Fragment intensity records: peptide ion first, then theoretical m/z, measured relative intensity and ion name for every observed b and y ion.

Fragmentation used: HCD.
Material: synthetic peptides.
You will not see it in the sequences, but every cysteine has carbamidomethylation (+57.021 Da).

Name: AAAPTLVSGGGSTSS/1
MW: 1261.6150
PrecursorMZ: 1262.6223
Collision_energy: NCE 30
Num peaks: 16
214.12 6 b3
412.22 26 b5
495.20 9 y6
525.30 100 b6
552.23 21 y7
624.37 98 b7
639.26 79 y8
711.40 28 b8
738.33 33 y9
768.43 11 b9
825.45 23 b10
851.41 17 y10
882.47 12 b11
969.50 8 b12
1049.51 93 y12
1120.55 23 y13

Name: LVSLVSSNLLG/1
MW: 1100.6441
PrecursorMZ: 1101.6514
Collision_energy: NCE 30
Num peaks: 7
213.16 30 b2
300.19 100 b3
413.28 89 b4
512.34 49 b5
599.38 13 b6
800.45 26 b8
913.54 72 b9

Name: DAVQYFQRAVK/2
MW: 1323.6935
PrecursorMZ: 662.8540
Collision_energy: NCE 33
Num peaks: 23
147.11 49 y1
187.07 88 b2
246.18 12 y2
286.14 61 b3
317.22 8 y3
414.20 17 b4
456.26 8 y7++
473.32 16 y4
504.75 20 b8++
520.29 36 y8++
540.27 4 b9++
569.82 41 y9++
577.26 9 b5
601.38 28 y5
605.34 17 y10++
724.33 4 b6
748.45 68 y6
911.51 100 y7
1008.49 7 b8
1039.57 68 y8
1079.53 12 b9
1138.64 7 y9
1178.60 13 b10

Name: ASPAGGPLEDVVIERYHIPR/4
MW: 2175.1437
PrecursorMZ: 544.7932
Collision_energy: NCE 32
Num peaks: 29
159.08 10 b2
175.12 2 y1
272.17 6 y2
361.87 2 y8+++
385.26 2 y3
394.90 6 y9+++
421.24 5 y6++
427.92 5 y10+++
441.21 1 b6
466.26 5 y11+++
485.76 14 y7++
509.28 2 y12+++
522.31 1 y4
542.31 68 y8++
579.32 12 y14+++
591.84 100 y9++
598.33 3 y15+++
617.34 2 y16+++
641.01 2 y17+++
641.37 35 y10++
673.37 16 y18+++
685.38 2 y5
698.89 65 y11++
763.41 39 y12++
819.95 9 y13++
868.48 8 y14++
896.99 4 y15++
925.50 22 y16++
961.02 13 y17++

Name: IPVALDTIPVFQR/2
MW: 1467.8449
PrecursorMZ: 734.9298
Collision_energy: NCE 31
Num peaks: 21
175.12 6 y1
211.14 41 b2
303.18 3 y2
310.21 18 b3
381.25 49 b4
450.25 5 y3
494.33 8 b5
549.31 2 y4
580.33 2 y10++
609.36 10 b6
646.37 100 y5
678.39 39 y12++
710.41 11 b7
759.45 20 y6
823.49 4 b8
860.50 46 y7
975.53 80 y8
1088.61 58 y9
1159.65 85 y10
1258.72 36 y11
1355.77 8 y12

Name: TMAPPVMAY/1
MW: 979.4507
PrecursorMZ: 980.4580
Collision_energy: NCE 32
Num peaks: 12
233.10 4 b2
253.12 1 y2
304.13 4 b3
384.16 3 y3
401.19 2 b4
498.24 1 b5
580.28 9 y5
597.31 5 b6
677.33 100 y6
728.35 7 b7
748.37 2 y7
799.38 2 b8

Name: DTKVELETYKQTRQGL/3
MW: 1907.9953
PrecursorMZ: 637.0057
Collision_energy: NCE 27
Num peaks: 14
217.08 10 b2
345.18 5 b3
415.75 10 y7++
444.25 15 b4
547.80 15 y9++
573.29 5 b5
574.33 20 y5
612.32 10 y10++
668.86 25 y11++
702.39 40 y6
733.39 55 y12++
782.92 100 y13++
830.48 15 y7
846.97 25 y14++

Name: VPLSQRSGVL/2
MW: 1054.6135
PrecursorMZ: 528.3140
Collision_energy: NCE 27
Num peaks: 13
197.13 10 b2
310.21 3 b3
413.23 8 b8++
430.25 3 y8++
462.77 10 b9++
478.78 100 y9++
531.32 2 y5
659.38 4 y6
746.42 25 y7
825.46 3 b8
859.50 24 y8
924.53 3 b9
956.55 12 y9

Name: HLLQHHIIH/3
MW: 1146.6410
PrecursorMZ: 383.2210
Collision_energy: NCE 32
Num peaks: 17
156.08 100 y1
251.15 55 b2
260.16 36 y4++
269.16 30 y2
328.68 6 y5++
364.23 22 b3
382.24 13 y3
383.71 34 b6++
440.25 8 b7++
449.26 5 y7++
492.29 19 b4
496.79 3 b8++
505.80 5 y8++
519.30 13 y4
629.35 37 b5
656.36 8 y5
766.41 6 b6

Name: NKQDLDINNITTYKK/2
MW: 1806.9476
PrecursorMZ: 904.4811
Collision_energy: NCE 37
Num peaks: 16
147.11 48 y1
243.15 100 b2
275.21 62 y2
371.20 49 b3
438.27 43 y3
486.23 39 b4
539.32 52 y4
640.37 92 y5
714.34 22 b6
827.43 19 b7
867.49 27 y7
981.54 61 y8
1094.62 46 y9
1209.65 46 y10
1322.73 19 y11
1437.76 55 y12

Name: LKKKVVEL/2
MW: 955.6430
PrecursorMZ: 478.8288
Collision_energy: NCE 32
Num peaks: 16
132.10 32 y1
242.19 20 b2
261.14 9 y2
348.76 12 b6++
360.21 5 y3
370.28 5 b3
413.28 51 b7++
422.29 77 y7++
459.28 2 y4
498.38 8 b4
587.38 22 y5
597.44 15 b5
696.51 26 b6
715.47 100 y6
825.56 18 b7
843.57 29 y7